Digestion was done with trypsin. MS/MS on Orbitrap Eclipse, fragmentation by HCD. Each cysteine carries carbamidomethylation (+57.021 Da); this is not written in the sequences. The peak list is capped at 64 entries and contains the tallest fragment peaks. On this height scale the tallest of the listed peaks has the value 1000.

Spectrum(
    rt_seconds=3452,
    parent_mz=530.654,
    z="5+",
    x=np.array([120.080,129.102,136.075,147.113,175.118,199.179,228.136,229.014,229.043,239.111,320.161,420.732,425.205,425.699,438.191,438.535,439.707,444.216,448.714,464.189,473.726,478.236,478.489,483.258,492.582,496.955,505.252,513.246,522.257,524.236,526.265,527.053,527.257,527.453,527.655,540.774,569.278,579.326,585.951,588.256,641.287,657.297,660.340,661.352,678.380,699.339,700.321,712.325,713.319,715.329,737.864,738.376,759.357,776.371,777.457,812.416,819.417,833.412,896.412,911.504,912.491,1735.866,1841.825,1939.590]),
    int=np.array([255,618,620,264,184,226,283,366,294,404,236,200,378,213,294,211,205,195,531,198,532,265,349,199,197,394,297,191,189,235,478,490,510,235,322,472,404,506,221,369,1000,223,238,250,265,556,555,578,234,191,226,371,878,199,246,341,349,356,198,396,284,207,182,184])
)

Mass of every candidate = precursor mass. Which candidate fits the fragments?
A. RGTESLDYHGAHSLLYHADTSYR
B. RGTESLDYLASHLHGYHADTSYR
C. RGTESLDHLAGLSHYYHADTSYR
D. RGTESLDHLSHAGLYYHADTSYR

The answer is C, RGTESLDHLAGLSHYYHADTSYR. b and y ions matched: 7 for A, 7 for B, 15 for C and 12 for D.

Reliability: 99%
Interpreted peaks: 136.075 -> immonium Y | 175.118 -> y1 | 425.205 -> y3 | 438.191 -> y10+++ | 439.707 -> b8-H2O++ | 444.216 -> b4 | 448.714 -> b8++ | 464.189 -> internal HYY | 505.252 -> b9++ | 513.246 -> b5-H2O | 526.265 -> y4 | 527.053 -> precursor-H2O^5 | 527.257 -> precursor-NH3^5 | 527.453 -> precursor-NH3^5 13C | 527.655 -> precursor-NH3^5 13C2 | 540.774 -> b10++ | 569.278 -> b11++ | 588.256 -> y9++ | 641.287 -> y5 | 660.340 -> b13-H2O++ | 712.325 -> y6 | 737.864 -> b14++ | 759.357 -> b7 | 819.417 -> b15++ | 896.412 -> b8